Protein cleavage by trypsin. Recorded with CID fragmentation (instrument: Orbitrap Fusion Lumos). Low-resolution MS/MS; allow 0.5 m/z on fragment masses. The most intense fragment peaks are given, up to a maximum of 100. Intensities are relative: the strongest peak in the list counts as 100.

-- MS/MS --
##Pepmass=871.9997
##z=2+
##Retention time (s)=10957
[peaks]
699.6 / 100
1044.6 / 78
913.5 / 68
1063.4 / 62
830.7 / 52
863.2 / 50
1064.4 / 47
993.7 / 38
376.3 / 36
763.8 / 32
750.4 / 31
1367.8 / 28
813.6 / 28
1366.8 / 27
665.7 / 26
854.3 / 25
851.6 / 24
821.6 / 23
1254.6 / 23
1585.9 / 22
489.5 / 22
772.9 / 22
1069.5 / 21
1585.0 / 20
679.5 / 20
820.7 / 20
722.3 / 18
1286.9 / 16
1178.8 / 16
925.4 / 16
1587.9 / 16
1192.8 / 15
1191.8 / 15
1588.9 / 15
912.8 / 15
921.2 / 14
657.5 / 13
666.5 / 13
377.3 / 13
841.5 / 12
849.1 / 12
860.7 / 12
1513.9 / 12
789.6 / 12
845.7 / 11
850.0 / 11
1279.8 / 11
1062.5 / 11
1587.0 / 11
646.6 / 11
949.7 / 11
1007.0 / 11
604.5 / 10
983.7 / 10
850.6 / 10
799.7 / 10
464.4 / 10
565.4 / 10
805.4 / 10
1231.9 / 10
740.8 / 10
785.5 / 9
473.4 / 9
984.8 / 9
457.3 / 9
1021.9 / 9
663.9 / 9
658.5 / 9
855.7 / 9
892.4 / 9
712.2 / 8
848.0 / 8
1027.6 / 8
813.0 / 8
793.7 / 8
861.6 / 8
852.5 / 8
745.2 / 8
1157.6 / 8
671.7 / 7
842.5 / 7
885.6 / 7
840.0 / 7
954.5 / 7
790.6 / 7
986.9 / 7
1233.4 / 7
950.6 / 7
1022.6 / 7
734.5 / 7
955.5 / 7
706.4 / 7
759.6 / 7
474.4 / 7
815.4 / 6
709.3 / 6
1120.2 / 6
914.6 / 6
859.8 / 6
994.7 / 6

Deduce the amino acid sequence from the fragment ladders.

The precursor sits at m/z 871.9997 with charge 2+, so the neutral mass is 1741.985 Da.

The y series goes from the C-terminus, and its starting value is water plus a proton (19.018):
y1 376.3: +357.3 = K(+229.16)
y2 489.5: +113.2 = L/I
y4 699.6: +210.1 = a gap consistent with L/I + P
y5 830.7: +131.1 = M
y6 993.7: +163.0 = Y
y8 1178.8: +185.1 = a gap consistent with A + N, or G + Q
y9 1279.8: +101.0 = T
y10 1366.8: +87.0 = S
Between the last y ion and the whole peptide (MH+): 376.2 = F with the terminal +229.16

b-ion ladder, read starting at the N-terminus, from a single proton (1.007):
b1 377.3: +376.3 = F with the terminal +229.16
b2 464.4: +87.1 = S
b3 565.4: +101.0 = T
b4 679.5: +114.1 = N
b5 750.4: +70.9 = A
b6 913.5: +163.1 = Y
b7 1044.6: +131.1 = M
b9 1254.6: +210.0 = a gap consistent with L/I + P
b10 1367.8: +113.2 = L/I
From the last b ion to the whole peptide (MH+, less water): 357.2 = K(+229.16)

Sequence with mass gaps: [TMT6plex]-FSTNAYM(210.0 Da)LK[TMT6plex]. I and L are not distinguished.

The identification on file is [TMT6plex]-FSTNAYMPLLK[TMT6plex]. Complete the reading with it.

210.0 = PL (calculated 210.137)
Calculated mass 1741.984 Da; observed 1741.985 Da.

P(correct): 0.99
Assigned peaks:
mz,ion
376.3,y1+
377.3,b1+
464.4,b2+
489.5,y2+
565.4,b3+
679.5,b4+
699.6,y4+
750.4,b5+
813.6,y5-NH3+
830.7,y5+
863.2,prec-H2O++
885.6,a6+
913.5,b6+
914.6,b6+ 13C
993.7,y6+
994.7,y6+ 13C
1027.6,b7-NH3+
1044.6,b7+
1178.8,y8+
1254.6,b9+
1279.8,y9+
1366.8,y10+
1367.8,b10+